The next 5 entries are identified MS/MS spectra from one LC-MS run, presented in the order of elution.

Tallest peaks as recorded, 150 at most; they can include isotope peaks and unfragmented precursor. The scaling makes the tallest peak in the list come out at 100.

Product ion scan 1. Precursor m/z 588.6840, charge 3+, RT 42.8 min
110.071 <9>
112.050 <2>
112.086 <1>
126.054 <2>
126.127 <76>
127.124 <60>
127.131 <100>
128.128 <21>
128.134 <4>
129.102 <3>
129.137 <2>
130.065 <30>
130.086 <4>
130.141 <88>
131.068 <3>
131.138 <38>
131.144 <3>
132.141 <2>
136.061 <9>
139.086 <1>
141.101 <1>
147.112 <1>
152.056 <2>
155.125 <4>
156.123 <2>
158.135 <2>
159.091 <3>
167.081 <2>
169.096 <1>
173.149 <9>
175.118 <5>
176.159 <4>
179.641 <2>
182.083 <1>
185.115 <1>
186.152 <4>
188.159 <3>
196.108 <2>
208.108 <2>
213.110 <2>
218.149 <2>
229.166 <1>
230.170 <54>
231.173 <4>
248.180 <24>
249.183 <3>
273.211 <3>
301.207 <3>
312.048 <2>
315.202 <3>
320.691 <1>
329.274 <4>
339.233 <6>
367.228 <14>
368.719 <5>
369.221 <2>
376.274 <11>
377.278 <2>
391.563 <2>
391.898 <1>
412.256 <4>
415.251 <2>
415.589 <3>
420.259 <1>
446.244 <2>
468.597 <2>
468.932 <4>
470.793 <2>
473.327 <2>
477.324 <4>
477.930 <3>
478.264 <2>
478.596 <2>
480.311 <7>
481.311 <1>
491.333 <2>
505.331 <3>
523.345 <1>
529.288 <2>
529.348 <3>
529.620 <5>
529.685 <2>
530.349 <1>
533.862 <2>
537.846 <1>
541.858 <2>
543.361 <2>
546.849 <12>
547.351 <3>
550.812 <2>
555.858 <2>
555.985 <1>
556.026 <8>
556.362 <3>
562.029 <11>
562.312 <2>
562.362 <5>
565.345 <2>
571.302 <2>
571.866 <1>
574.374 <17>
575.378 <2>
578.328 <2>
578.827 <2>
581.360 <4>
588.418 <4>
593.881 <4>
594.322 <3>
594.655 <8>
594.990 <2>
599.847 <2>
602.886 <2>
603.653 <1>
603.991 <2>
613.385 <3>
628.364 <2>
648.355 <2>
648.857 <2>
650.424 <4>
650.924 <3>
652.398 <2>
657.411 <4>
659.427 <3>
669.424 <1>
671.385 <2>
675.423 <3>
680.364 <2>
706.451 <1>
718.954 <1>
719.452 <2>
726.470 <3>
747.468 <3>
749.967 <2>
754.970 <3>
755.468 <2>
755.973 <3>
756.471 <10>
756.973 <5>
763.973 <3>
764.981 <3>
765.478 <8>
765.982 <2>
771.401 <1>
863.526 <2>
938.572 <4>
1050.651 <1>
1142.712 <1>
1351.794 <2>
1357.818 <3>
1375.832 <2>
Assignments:
tag reporter 127.131
tag reporter 130.141
tag reporter 126.127
tag reporter 127.124
whole tag 230.170
tag reporter 131.138
tag reporter 128.128
y3 574.374
b1 367.228
b6-98^2 546.849
y1 376.274
imm. H 110.071
prec-98^3 556.026
b2 480.311
a1 339.233
tag reporter 128.134
y4-98 657.411
b3 581.360
y2 477.324
y8-98^2 650.424
whole tag isotope 231.173
y7-98^2 593.881
y3-18 556.362
y8-98^2 isotope 650.924
tag reporter 131.144
b5^2 505.331
b6-98^2 isotope 547.351
y1 isotope 377.278
tag reporter 129.137
y3 isotope 575.378
b4 652.398
y6-98^2 543.361
tag reporter isotope 132.141
internal TAK(tmt) 530.349
b2 isotope 481.311
Possible sequences:
  (tmt)-HLTAK(tmt)T(ph)PTK(tmt)	0.99
Calculated mass: 1763.0315 Da; Share of listed intensity explained: 62%; Protein match: Zinc finger protein 638 (ZNF638, Q14966); Measured neutral mass: 1763.030 Da

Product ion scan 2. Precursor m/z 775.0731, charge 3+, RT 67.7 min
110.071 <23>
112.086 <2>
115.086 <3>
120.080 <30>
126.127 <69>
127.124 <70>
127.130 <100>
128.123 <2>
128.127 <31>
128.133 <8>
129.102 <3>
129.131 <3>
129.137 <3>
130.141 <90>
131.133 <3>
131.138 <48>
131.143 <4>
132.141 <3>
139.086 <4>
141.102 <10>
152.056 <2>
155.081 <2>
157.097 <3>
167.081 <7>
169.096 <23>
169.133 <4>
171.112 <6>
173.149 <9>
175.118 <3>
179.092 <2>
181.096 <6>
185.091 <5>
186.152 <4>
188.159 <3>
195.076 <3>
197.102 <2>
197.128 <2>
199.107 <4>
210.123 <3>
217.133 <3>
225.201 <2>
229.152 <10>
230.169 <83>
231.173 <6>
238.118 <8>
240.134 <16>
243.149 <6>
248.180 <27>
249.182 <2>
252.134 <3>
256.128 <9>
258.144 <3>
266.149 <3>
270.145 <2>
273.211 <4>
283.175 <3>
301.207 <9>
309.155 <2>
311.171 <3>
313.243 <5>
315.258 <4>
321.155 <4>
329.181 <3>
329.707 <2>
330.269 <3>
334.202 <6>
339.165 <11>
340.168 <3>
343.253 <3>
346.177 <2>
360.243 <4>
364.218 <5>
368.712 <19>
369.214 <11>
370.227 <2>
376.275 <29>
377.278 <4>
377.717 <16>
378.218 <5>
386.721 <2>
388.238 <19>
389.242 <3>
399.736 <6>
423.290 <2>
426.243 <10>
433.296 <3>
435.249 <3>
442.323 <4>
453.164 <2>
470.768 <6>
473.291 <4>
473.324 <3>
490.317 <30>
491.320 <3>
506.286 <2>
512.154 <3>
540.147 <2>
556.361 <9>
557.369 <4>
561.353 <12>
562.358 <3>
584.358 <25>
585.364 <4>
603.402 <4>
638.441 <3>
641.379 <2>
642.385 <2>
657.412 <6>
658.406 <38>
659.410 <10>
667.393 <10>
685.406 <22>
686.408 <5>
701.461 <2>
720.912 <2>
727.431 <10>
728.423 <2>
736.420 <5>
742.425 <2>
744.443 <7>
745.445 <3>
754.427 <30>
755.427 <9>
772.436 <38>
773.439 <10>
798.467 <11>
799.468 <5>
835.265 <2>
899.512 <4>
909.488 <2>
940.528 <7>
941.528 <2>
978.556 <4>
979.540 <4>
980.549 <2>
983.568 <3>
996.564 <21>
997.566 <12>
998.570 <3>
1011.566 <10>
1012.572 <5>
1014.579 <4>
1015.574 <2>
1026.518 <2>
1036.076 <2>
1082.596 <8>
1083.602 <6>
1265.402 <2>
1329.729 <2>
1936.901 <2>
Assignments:
tag reporter 127.130
tag reporter 130.141
whole tag 230.169
tag reporter 127.124
tag reporter 126.127
tag reporter 131.138
y4 658.406
b6 772.436
tag reporter 128.127
imm. F 120.080
b6-18 754.427
y2 490.317
y1 376.275
b4 584.358
internal PA 169.096
b5 685.406
y8-98 996.564
b2 388.238
internal PAA 240.134
y8-98 isotope 997.566
y3 561.353
y6-98 798.467
b6 isotope 773.439
b9 1011.566
y5-98 727.431
b5-18 667.393
y4 isotope 659.410
internal PA-28 141.102
a4 556.361
b6-18 isotope 755.427
b1 301.207
internal SPA 256.128
internal SPA-18 238.118
tag reporter 128.133
b10 1082.596
internal SP-18 167.081
a6 744.443
b8 940.528
internal PT-28 171.112
internal PT-18 181.096
y6-98^2 399.736
whole tag isotope 231.173
b10 isotope 1083.602
a5 657.412
internal SP 185.091
y6-98 isotope 799.468
b9 isotope 1012.572
b5 isotope 686.408
y5-98^2 364.218
y2-17 473.291
y7-98 899.512
internal PT 199.107
y1 isotope 377.278
a4 isotope 557.369
b4 isotope 585.364
internal PV-28 169.133
tag reporter 131.143
a2 360.243
a1 273.211
tag reporter 129.131
y2 isotope 491.320
internal PTA-18 252.134
internal SP-28 157.097
b2 isotope 389.242
a6 isotope 745.445
a9 983.568
internal PAAA 311.171
tag reporter 129.137
y3 isotope 562.358
tag reporter 131.133
tag reporter isotope 132.141
y8-98 2nd isotope 998.570
b8 isotope 941.528
internal PTA 270.145
y4-17 641.379
b2-18 370.227
internal PV 197.128
internal FPT 346.177
y4^2 329.707
tag reporter 128.123
Possible sequences:
  (tmt)-ASPVTSPAAAFPTAS(ph)PANK(tmt)	0.99
Calculated mass: 2322.2027 Da; Share of listed intensity explained: 78%; Protein match: Bromodomain adjacent to zinc finger domain protein 2A (BAZ2A, Q9UIF9); Measured neutral mass: 2322.197 Da

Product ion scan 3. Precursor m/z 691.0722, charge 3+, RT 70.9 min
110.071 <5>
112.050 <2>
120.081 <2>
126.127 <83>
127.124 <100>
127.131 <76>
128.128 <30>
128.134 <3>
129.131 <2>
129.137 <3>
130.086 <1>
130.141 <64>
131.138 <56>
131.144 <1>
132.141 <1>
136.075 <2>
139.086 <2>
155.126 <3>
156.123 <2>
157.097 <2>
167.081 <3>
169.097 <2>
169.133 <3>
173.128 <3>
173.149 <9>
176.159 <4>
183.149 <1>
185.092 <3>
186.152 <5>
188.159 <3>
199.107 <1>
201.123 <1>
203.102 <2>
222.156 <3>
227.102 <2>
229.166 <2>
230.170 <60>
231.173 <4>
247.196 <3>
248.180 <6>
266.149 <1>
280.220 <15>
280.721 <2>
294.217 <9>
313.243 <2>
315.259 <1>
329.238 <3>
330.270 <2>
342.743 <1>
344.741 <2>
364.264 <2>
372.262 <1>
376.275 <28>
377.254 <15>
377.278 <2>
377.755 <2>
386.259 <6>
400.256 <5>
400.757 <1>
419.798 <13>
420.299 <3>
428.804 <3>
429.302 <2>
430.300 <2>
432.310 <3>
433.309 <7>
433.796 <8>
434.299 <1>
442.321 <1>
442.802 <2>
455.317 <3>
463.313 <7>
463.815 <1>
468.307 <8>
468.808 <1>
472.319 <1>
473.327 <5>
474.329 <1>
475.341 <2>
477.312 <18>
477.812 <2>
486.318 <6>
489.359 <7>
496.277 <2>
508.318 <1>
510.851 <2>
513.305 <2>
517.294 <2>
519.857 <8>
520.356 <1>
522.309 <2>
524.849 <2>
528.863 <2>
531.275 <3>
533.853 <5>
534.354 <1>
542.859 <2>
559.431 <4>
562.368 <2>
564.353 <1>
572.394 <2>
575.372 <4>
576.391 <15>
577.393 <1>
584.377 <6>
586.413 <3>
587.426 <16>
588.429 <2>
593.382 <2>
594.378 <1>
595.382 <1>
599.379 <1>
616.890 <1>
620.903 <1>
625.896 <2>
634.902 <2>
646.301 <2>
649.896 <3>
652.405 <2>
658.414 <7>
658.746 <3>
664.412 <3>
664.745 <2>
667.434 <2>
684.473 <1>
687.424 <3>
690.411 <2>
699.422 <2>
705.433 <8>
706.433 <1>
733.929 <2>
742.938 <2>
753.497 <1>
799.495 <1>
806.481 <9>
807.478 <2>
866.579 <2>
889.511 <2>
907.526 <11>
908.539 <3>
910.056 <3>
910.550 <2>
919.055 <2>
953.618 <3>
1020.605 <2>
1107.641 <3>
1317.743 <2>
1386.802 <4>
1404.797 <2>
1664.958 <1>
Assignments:
tag reporter 127.124
tag reporter 126.127
tag reporter 127.131
tag reporter 130.141
whole tag 230.170
tag reporter 131.138
tag reporter 128.128
y1 376.275
b5-98^2 477.312
b1 587.426
y3 576.391
b3-98^2 377.254
y6 907.526
b1^2 294.217
y5 806.481
y4 705.433
b4-98^2 433.796
prec-98^3 658.414
y2 489.359
b7-98^2 584.377
b6-98^2 533.853
whole tag isotope 231.173
a1 559.431
y11-98 1386.802
y8 1107.641
prec-98^3 isotope 658.746
tag reporter 129.137
y4-18 687.424
b5-98 953.618
tag reporter 128.134
b5-18^2 517.294
y7 1020.605
b9-98^2 699.422
y1 isotope 377.278
b5-98^2 isotope 477.812
b10-98^2 742.938
b8-98^2 634.902
b3-98^2 isotope 377.755
tag reporter 129.131
b1 isotope 588.429
y6-18 889.511
y5 isotope 807.478
b4-98 866.579
b2^2 342.743
y3 isotope 577.393
b4-98^2 isotope 434.299
b6-98^2 isotope 534.354
b2 684.473
b3-98 753.497
tag reporter 131.144
y4 isotope 706.433
tag reporter isotope 132.141
Possible sequences:
  (tmt)-K(tmt)PS(ph)ISITTESLK(tmt)	0.95
Calculated mass: 2070.1946 Da; Share of listed intensity explained: 72%; Protein match: Apoptotic chromatin condensation inducer in the nucleus (ACIN1, Q9UKV3); Measured neutral mass: 2070.195 Da

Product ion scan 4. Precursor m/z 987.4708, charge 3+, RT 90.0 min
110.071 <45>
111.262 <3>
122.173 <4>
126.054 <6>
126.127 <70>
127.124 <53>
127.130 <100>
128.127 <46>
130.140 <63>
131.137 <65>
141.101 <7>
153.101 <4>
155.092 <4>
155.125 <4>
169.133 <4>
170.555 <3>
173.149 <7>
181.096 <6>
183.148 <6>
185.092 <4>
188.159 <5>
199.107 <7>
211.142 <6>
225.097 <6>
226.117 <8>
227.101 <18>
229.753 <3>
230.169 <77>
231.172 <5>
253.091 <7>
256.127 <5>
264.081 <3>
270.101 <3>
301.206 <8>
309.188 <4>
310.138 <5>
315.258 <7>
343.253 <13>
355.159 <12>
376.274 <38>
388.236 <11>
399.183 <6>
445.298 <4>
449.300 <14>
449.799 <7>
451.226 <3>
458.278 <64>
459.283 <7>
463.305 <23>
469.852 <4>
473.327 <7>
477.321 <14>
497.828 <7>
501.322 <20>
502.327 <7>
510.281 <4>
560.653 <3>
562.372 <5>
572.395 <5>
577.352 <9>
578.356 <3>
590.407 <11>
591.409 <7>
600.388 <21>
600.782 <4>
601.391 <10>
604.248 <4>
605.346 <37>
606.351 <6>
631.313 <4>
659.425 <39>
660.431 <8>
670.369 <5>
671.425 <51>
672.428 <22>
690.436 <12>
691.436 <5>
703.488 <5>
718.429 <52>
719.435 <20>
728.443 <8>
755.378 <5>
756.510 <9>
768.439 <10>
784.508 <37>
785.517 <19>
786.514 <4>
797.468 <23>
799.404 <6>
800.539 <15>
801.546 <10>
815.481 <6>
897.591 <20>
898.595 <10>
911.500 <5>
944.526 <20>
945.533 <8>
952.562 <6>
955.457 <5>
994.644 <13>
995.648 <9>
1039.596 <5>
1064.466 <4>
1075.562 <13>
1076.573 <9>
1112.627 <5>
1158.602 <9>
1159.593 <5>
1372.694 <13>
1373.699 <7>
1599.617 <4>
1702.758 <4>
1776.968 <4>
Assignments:
tag reporter 127.130
whole tag 230.169
tag reporter 126.127
tag reporter 131.137
b2 458.278
tag reporter 130.140
tag reporter 127.124
b4 718.429
tag reporter 128.127
imm. H 110.071
y4 659.425
y1 376.274
b3 605.346
y2 463.305
b5-18 797.468
b6 944.526
b4 isotope 719.435
b10-64 1372.694
b7 1075.562
b1 343.253
a4 690.436
a3 577.352
b7 isotope 1076.573
b8-64 1158.602
b6 isotope 945.533
y5-98 728.443
y4 isotope 660.431
b2 isotope 459.283
a1 315.258
b10-64 isotope 1373.699
b5 815.481
b3 isotope 606.351
y3 562.372
whole tag isotope 231.172
a4 isotope 691.436
internal PEMM(ox)V 604.248
y2-18 445.298
a3 isotope 578.356
Possible sequences:
  (tmt)-LDFLPEMM(ox)VDHC(cam)SLNSS(ph)PVSK(tmt)	0.85
  (tmt)-LDFLPEMM(ox)VDHC(cam)SLNS(ph)SPVSK(tmt)	0.10
  (tmt)-LDFLPEMM(ox)VDHC(cam)S(ph)LNSSPVSK(tmt)	0.05
The doubt is over which residue is modified.
Calculated mass: 2959.3936 Da; Share of listed intensity explained: 61%; Protein match: Isoform 4 of CUGBP Elav-like family member 1 (CELF1, Q92879-4); Measured neutral mass: 2959.391 Da

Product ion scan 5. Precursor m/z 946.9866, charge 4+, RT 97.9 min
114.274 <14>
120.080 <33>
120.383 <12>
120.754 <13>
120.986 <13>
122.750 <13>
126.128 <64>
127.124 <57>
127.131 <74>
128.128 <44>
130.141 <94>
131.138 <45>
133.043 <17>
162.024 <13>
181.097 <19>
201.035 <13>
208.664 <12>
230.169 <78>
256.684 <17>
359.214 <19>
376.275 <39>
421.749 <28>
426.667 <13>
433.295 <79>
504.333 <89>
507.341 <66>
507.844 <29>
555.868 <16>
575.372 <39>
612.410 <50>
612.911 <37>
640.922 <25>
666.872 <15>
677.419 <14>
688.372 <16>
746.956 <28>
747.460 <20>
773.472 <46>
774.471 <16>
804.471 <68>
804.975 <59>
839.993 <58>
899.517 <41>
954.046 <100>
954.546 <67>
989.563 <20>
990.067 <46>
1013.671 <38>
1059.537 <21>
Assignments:
b14^2 954.046
tag reporter 130.141
y3 504.333
y2 433.295
whole tag 230.169
tag reporter 127.131
b11^2 804.471
b14^2 isotope 954.546
b5^2 507.341
tag reporter 126.128
b11^2 isotope 804.975
b12^2 839.993
tag reporter 127.124
b7^2 612.410
b15^2 isotope 990.067
y6 773.472
tag reporter 131.138
tag reporter 128.128
y8-98 899.517
y4 575.372
y1 376.275
b5 1013.671
b7^2 isotope 612.911
imm. F 120.080
b5^2 isotope 507.844
y7-98^2 421.749
b10^2 746.956
b8^2 640.922
y9-98 1059.537
b15^2 989.563
b10^2 isotope 747.460
b1 359.214
imm. C(cam) 133.043
b6^2 555.868
y6 isotope 774.471
Possible sequences:
  (tmt)-ELLAK(tmt)PIGPDDAIDALSSDFTC(cam)GS(ph)PTAAGK(tmt)	0.99
Calculated mass: 3783.9251 Da; Share of listed intensity explained: 89%; Measured neutral mass: 3783.917 Da

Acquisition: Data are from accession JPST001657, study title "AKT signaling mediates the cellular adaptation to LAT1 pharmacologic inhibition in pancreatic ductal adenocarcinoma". The sample is from Homo sapiens. Protease for the digest: trypsin. Measurements were performed with Q Exactive as the instrument.